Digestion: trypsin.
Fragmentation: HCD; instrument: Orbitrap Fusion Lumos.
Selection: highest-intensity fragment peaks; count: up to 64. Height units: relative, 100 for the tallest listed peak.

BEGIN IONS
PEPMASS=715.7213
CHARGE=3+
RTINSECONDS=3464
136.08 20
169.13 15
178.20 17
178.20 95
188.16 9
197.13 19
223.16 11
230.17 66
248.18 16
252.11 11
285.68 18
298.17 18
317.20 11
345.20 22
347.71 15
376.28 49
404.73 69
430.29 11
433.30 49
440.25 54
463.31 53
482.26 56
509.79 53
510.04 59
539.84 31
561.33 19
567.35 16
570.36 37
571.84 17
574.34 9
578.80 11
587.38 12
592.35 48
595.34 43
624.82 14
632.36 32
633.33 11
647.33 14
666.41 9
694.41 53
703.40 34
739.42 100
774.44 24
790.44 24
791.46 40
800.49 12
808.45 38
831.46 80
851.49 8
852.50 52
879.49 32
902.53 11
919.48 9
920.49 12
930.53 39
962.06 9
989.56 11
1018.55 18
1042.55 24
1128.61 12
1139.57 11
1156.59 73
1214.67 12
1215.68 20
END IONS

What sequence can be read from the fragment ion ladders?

Neutral mass 2144.142 Da (precursor m/z 715.7213, 3+).

y ions read from the C-terminal end; the starting point is water plus a proton (19.018):
y1 376.28: +357.26 = K(+229.16)
y2 463.31: +87.03 = S
y3 592.35: +129.04 = E
y4 739.42: +147.07 = F
y5 852.50: +113.08 = L/I
y6 989.56: +137.06 = H
Gap from the last y ion to MH+: 1155.59 = an open gap

Reading the b ions from the N-terminus, with a proton (1.007) as the start:
b1 345.20: +344.19 = D with the terminal +229.16
b2 482.26: +137.06 = H
b3 595.34: +113.08 = L/I
b4 694.41: +99.07 = V
b5 808.45: +114.04 = N
b6 879.49: +71.04 = A
b7 1042.55: +163.06 = Y
b8 1156.59: +114.04 = N

(tmt)-DHLVNAYNHLFESK(tmt), calculated mass 2144.142 Da, is the peptide that was matched. Caveat: nothing in these steps tells L from I.

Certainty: 99%
Fragment annotation:
y1+	376.28
y2+	463.31
y3+	592.35
y4+	739.42
y5+	852.50
y6+	989.56
b1+	345.20
b2+	482.26
b3+	595.34
b3++	298.17
b4+	694.41
b4++	347.71
b5+	808.45
b5++	404.73
b6+	879.49
b6++	440.25
b7+	1042.55
b8+	1156.59
b8++	578.80
b9++	647.33
y2-H2O++	223.16
y3-H2O+	574.34
b5-H2O+	790.44
b8-NH3+	1139.57
a1+	317.20
a3+	567.35
a4+	666.41
a6+	851.49
a8+	1128.61
internal NH	252.11
imm Y	136.08
tag ion	230.17
Likely co-fragmented peptide: (tmt)-SIMAAAGVPVVEGYHGK(tmt) (3+), giving b2+ 430.29, y2+ 433.30, b3+ 561.33, y3+ 570.36, b4+ 632.36, b5+ 703.40, b6+ 774.44, b7+ 831.46, y6+ 919.48, b8+ 930.53, y7+ 1018.55, y9+ 1214.67